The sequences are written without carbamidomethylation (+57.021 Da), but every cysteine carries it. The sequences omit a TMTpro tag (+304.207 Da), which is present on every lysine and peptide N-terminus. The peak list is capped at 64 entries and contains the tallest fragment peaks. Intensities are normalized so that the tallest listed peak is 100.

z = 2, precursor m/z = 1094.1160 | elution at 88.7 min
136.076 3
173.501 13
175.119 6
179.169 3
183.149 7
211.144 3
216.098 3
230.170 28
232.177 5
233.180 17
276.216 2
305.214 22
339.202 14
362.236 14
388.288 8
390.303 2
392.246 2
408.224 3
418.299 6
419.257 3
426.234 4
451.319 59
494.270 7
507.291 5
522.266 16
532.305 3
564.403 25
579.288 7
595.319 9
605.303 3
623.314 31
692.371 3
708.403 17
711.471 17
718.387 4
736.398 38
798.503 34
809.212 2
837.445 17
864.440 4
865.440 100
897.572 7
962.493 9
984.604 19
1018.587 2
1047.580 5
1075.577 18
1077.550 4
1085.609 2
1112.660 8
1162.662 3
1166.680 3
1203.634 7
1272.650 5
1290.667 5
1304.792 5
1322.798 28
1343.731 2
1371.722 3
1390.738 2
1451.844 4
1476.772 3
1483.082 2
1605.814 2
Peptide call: GCTLEPIQSVSFLK, near certain, 99%
Modifications: only the fixed ones | Explained intensity: 80% | Cleavages seen: 13 of 13 | Observed mass: 2186.217 Da
Explained peaks:
internal PI-28 183.149
internal PI 211.144
internal QS 216.098
whole tag 305.214
internal PIQ 339.202
b1 362.236
internal PIQS 426.234
y1 451.319
a2 494.270
b2 522.266
y2 564.403
a3 595.319
b3-18 605.303
b3 623.314
a4 708.403
y3 711.471
b4-18 718.387
b4 736.398
y4 798.503
a5 837.445
b5 865.440
y5 897.572
b6 962.493
y6 984.604
a7 1047.580
b7 1075.577
prec-17(2+) 1085.609
y7 1112.660
b8 1203.634
b9-18 1272.650
b9 1290.667
y9-18 1304.792
y9 1322.798
b10-18 1371.722
y10 1451.844
b11 1476.772
b12-18 1605.814

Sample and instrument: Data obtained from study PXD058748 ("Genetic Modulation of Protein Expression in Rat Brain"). The sample was obtained from Rattus norvegicus. Sample details: material: whole brain. Enzymatic digestion was performed using trypsin. MS2 spectra: HCD, acquired on Orbitrap Fusion.